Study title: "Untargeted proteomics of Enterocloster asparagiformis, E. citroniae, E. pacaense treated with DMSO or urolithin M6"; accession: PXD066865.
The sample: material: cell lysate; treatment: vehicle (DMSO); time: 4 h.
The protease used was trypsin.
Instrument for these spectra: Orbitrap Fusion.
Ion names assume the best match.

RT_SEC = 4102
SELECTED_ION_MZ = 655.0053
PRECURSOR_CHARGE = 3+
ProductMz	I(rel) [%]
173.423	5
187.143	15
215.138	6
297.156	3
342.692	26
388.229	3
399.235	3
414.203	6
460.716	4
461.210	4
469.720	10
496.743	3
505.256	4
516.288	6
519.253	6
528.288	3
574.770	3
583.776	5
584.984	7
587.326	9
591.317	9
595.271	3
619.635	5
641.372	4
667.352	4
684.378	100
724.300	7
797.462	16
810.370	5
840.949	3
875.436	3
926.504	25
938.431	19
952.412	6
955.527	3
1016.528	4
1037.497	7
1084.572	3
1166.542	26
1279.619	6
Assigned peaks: y3 +VNR at 388.229, y4 +Q at 516.288, y5 +A at 587.326, y6 +P at 684.378, y6 2+ at 342.692, y7 +I at 797.462, y7 2+ at 399.235, y8 +E at 926.504, b2 +TI at 215.138, b8 at 810.370, b9 +Q at 938.431, b9 2+ at 469.720, b10 +V at 1037.497, b10 2+ at 519.253, b11 +E at 1166.542, b11 2+ at 583.776, b12 +I at 1279.619, y6-NH3 at 667.352, b9-H2O 2+ at 460.716, b9-NH3 2+ at 461.210, b11-H2O 2+ at 574.770, a2 at 187.143, internal PAQ at 297.156
Peptide: TITDHAGNQVEIPAQVNR
Confidence: very high, 99%
Modified residues: none; Molecular formula: C82H135N27O29; Calculated mass: 1961.9919 Da; Mass error: +1.1 ppm; Intensity explained: 80%; Cleavages seen: 9 of 17; Taxon: Enterocloster citroniae; Observed mass: 1961.994 Da